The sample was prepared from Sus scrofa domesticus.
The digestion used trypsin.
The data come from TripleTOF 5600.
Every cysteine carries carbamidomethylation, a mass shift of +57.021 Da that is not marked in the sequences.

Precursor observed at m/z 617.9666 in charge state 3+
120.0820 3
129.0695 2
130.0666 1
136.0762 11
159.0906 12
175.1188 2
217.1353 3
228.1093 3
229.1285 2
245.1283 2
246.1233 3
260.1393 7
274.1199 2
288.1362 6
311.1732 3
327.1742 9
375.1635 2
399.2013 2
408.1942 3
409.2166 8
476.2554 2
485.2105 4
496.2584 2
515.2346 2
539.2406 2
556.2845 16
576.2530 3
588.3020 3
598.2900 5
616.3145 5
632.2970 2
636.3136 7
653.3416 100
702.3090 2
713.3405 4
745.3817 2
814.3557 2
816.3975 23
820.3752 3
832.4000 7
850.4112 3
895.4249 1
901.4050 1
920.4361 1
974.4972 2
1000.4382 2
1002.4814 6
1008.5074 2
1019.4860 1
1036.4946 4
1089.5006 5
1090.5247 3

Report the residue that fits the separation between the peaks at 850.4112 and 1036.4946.
Taking the difference yields 186.0834, in agreement with tryptophan (W), residue mass 186.0793.

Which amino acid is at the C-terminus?
It is arginine (R).

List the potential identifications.
TWGLSAFSWYPFYAR
How sure: secure, 99%

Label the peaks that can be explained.
175.1188	y(1)
409.2166	y(3)
556.2845	y(4)
653.3416	y(5)
327.1742	y(5)++
816.3975	y(6)
1002.4814	y(7)
1089.5006	y(8)
288.1362	b(2)
616.3145	b(6)
850.4112	b(8)
1036.4946	b(9)
229.1285	y(2)-NH3
636.3136	y(5)-NH3
598.2900	b(6)-H2O
832.4000	b(8)-H2O
260.1393	a(2)
217.1353	PF-CO internal
245.1283	PF internal
246.1233	SW-CO internal
274.1199	SW internal
408.1942	YPF internal
120.0820	imm F
136.0762	imm Y
159.0906	imm W